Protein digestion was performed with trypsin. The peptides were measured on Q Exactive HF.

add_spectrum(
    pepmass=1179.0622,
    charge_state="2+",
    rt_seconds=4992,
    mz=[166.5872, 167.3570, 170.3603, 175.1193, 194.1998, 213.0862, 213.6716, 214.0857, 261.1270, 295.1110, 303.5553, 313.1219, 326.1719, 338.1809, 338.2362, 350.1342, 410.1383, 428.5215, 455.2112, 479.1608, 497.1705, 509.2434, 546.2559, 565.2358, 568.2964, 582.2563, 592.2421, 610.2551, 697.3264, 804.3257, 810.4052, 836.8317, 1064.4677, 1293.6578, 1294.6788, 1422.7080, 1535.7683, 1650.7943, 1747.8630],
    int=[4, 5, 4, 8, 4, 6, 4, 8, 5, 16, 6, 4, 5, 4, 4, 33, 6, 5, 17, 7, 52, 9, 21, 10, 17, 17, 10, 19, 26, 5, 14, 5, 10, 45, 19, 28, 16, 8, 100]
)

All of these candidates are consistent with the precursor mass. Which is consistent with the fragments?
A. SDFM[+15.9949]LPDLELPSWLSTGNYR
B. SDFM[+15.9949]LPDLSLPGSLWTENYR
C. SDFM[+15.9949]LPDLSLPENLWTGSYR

Choice A, SDFM[+15.9949]LPDLELPSWLSTGNYR. The number of matched b and y ions is 14 for A, 9 for B and 9 for C.

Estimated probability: 99%
Fragment assignments: 1747.86 y(15), 497.17 b(4), 1293.66 y(11), 350.13 b(3), 1422.71 y(12), 697.33 y(6), 546.26 b(5)-CH4SO, 610.26 b(5), 582.26 a(5), 455.21 int(PDLE), 568.30 int(PDLEL), 1535.77 y(13), 295.11 int(FM[+15.9949]), 810.41 y(7), 592.24 b(5)-H2O, 1064.47 b(9), 509.24 y(4), 1650.79 y(14), 175.12 y(1), 479.16 b(4)-H2O, 410.14 int(DFM[+15.9949]), 213.09 int(PD), 326.17 int(LPD), 804.33 b(7)-H2O, 261.13 int(M[+15.9949]L), 338.18 y(2)